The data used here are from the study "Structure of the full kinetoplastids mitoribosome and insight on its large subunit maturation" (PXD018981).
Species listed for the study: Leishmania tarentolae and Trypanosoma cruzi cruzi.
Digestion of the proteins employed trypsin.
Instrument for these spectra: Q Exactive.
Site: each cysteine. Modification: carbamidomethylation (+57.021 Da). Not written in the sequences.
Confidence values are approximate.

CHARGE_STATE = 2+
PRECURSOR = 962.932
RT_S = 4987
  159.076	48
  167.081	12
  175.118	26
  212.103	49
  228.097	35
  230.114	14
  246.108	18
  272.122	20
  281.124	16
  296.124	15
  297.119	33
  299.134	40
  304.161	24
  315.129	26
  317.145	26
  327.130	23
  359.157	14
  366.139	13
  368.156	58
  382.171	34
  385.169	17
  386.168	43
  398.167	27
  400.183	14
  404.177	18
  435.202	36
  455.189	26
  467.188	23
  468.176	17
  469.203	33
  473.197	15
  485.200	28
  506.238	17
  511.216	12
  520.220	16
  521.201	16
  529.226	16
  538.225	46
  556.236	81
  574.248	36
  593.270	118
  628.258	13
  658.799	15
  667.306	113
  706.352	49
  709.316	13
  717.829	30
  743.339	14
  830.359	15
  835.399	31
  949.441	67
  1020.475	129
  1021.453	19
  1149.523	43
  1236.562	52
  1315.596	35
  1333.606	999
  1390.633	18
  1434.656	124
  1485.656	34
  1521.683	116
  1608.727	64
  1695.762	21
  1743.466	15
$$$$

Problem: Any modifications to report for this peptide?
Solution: Negative.

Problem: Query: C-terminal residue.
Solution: R (arginine).

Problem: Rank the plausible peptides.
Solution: ASASSSTPSEANEISAMER (0.99)

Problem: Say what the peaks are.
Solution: y12 = 1333.61; y9 = 1020.48; y13 = 1434.66; y5 = 593.27; y14 = 1521.68; y12 2+ = 667.31; y8 = 949.44; y15 = 1608.73; y11 = 1236.56; b3-H2O = 212.10; y6 = 706.35; b2 = 159.08; y10 = 1149.52; b5-H2O = 386.17; b4-H2O = 299.13; y3 = 435.20; b7-H2O = 574.25; int(SAS-H2O) = 228.10; y12-H2O = 1315.60; int(EAN-H2O) = 297.12; y7 = 835.40; y13 2+ = 717.83; int(EAN) = 315.13; b4 = 317.15; y1 = 175.12; y2 = 304.16; y16 = 1695.76; int(SAS) = 246.11; b5 = 404.18; int(PSEA) = 385.17; y4 = 506.24; b6-H2O = 473.20; y12-NH3 2+ = 658.80; b3 = 230.11; int(PSEANE) = 628.26; y13-NH3 2+ = 709.32

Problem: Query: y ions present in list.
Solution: y1, y2, y3, y4, y5, y6, y7, y8, y9, y10, y11, y12, y13, y14, y15 and y16.

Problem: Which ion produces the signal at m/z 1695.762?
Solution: The ion at m/z 1695.762 is y16, corresponding to the last 16 residues (SSSTPSEANEISAMER), charge 1+.

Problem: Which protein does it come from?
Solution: Uncharacterized protein (ECC02_009156, A0A7J6XUY3, Trypanosoma cruzi), residues 38 to 56.

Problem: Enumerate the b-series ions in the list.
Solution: b2, b3, b4 and b5.